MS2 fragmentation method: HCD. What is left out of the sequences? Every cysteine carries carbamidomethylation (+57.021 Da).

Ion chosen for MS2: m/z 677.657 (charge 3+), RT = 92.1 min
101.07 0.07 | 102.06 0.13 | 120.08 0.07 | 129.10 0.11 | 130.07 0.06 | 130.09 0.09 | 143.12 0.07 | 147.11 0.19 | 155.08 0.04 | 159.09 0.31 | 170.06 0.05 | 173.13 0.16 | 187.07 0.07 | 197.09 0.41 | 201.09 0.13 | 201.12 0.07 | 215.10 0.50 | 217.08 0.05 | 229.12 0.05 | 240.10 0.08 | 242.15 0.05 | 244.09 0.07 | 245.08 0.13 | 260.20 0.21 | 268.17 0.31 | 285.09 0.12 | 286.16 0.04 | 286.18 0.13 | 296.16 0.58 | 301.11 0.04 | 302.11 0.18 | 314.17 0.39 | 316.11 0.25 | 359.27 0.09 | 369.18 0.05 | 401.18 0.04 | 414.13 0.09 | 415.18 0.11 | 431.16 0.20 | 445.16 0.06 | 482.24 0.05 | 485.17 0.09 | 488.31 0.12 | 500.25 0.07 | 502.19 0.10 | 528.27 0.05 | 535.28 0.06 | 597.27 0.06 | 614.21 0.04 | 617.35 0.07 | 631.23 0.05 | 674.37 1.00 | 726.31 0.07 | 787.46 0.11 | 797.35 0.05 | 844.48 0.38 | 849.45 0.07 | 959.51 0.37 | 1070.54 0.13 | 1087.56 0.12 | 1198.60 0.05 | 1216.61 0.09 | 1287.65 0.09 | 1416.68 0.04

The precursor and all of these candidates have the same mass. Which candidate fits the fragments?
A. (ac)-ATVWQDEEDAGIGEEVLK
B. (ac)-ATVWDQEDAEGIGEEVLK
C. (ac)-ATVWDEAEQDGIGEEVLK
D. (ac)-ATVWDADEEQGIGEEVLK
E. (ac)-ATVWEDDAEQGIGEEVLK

Best fit: C
b and y ions matched to peaks: 11 for A, 12 for B, 16 for C, 12 for D and 12 for E.

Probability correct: 99%
Fragment annotation: y1 +K at 147.11; y2 +L at 260.20; y3 +V at 359.27; y4 +E at 488.31; y5 +E at 617.35; y6 +G at 674.37; y7 +I at 787.46; y8 +G at 844.48; y9 +D at 959.51; y10 +Q at 1087.56; y11 +E at 1216.61; y12 +A at 1287.65; y13 +E at 1416.68; b2 +(ac)-AT at 215.10; b3 +V at 314.17; b4 +W at 500.25; y1-H2O at 129.10; y1-NH3 at 130.09; y10-NH3 at 1070.54; y10-H2O²⁺ at 535.28; y11-H2O at 1198.60; b2-H2O at 197.09; b3-H2O at 296.16; b4-H2O at 482.24; b5-H2O at 597.27; b6-H2O at 726.31; b7-H2O at 797.35; a3 at 286.18; internal TV-CO at 173.13; internal GE at 187.07; internal EA at 201.09; internal TV at 201.12; internal DE-CO at 217.08; internal EV at 229.12; internal QD at 244.09; internal DE at 245.08; internal VW at 286.16; internal QDG at 301.11; internal WD at 302.11; internal DEA at 316.11; internal VWD at 401.18; internal GEEV at 415.18; internal WDE at 431.16; internal DEAE at 445.16; internal WDEA at 502.19; imm(Q) at 101.07; imm(E) at 102.06; imm(W) at 159.09